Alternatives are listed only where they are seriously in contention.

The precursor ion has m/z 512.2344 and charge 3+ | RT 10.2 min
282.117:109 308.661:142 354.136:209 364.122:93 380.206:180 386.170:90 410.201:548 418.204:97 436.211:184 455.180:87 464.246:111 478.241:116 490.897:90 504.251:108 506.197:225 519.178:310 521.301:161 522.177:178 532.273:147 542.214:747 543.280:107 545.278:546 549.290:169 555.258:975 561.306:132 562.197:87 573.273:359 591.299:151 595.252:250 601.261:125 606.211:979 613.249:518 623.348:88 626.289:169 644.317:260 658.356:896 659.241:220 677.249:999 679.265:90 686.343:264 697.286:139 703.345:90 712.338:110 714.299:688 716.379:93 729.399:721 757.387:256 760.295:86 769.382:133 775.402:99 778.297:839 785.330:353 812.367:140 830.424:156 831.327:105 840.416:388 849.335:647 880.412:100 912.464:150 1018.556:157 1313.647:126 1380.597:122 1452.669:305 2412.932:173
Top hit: HGSKYLATASTM(ox)DH
Confidence in the match: 99%
Other candidates: none
Precursor mass error: -4.4 ppm
Intensity explained: 71%
Bonds covered: 8 of 13
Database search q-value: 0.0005
Source protein: Myelin basic protein (Mbp, P02688)
Location: 11-24
Species: Rattus norvegicus
Order not fixed by the main ion series: H1-S3, T11-H14
Peaks accounted for:
| m/z | ion |
|---|---|
| 677.249 | y6+ |
| 606.211 | y5+ |
| 555.258 | b5-H2O+ |
| 658.356 | a6+ |
| 778.297 | y7+ |
| 542.214 | y5-CH4SO+ |
| 729.399 | a7+ |
| 714.299 | y7-CH4SO+ |
| 849.335 | y8+ |
| 410.201 | b4+ |
| 545.278 | a5+ |
| 613.249 | y6-CH4SO+ |
| 840.416 | b8-H2O+ |
| 573.273 | b5+ |
| 785.330 | y8-CH4SO+ |
| 519.178 | y4+ |
| 686.343 | b6+ |
| 757.387 | b7+ |
| 659.241 | y6-H2O+ |
| 354.136 | y3-CH4SO+ |
| 436.211 | int GSKY |
| 912.464 | b9-NH3+ |
| 1380.597 | y13-NH3+ |
| 282.117 | b3+ |
| 831.327 | y8-H2O+ |
| 490.897 | precursor-CH4SO+++ |
| 455.180 | y4-CH4SO+ |
| 760.295 | y7-H2O+ |

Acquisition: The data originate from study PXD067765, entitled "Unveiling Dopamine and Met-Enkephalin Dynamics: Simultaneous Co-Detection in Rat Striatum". Sample source (organism): Rattus norvegicus. Released neuropeptides captured on C18 microbeads placed on striatal slices, eluted and analysed by nanoLC-nanoESI-TIMS-MS/MS on a Bruker timsTOF Pro 2. Recorded for this sample: material: striatal slice releasate; extract: C18 microbead capture. The peptides under study were measured in the absence of a protease digestion step. The measurements were made on timsTOF Pro 2.